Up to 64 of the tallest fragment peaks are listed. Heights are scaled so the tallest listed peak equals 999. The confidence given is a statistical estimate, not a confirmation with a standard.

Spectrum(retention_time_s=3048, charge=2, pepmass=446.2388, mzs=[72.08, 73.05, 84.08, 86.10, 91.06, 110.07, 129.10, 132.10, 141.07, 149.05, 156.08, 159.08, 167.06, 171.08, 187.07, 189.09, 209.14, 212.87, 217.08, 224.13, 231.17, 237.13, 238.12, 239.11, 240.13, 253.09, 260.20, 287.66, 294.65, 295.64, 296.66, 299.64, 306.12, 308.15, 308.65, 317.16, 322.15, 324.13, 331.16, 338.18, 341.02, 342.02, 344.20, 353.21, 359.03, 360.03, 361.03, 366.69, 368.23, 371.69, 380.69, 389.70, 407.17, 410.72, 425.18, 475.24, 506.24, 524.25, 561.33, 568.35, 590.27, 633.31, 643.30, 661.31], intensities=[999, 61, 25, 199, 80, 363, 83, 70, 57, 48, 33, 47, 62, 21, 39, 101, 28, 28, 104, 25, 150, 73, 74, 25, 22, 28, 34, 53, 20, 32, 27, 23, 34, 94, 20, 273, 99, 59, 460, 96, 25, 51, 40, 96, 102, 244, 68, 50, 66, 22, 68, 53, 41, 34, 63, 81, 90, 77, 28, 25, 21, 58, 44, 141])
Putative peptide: ADHTVHVL
Assignment confidence: high, 99%
Mods: none; Calculated mass: 890.4610 Da; Share of listed intensity explained: 65%; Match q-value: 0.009; Observed mass: 890.463 Da; Order taken from the database: none
Fragment ions: immonium V at 72.08, immonium L/I at 86.10, immonium H at 110.07, y1 at 132.10, a2 at 159.08, b2 at 187.07, int(VH-CO) at 209.14, y2 at 231.17, int(VH) at 237.13, int(HT) at 239.11, int(DH) at 253.09, b3-H2O at 306.12, b6-H2O 2+ at 322.15, b3 at 324.13, b6 2+ at 331.16, int(HTV) at 338.18, y6-H2O 2+ at 344.20, y6 2+ at 353.21, y3 at 368.23, b7-H2O 2+ at 371.69, b7 2+ at 380.69, b4-H2O at 407.17, y7 2+ at 410.72, b4 at 425.18, int(HTVH) at 475.24, b5-H2O at 506.24, b5 at 524.25, y5 at 568.35, a6 at 633.31, b6-H2O at 643.30, b6 at 661.31

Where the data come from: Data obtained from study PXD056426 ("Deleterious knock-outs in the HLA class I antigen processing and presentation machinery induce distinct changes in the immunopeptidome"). The biological source of the sample is Homo sapiens. Recorded for this sample: strain: HAP1; material: cultured cells; extract: HLA class I immunopeptides (W6/32 immunoprecipitation). Proteolytic digestion was not part of the sample preparation. Fragmentation was carried out by HCD, with Q Exactive HF as the instrument.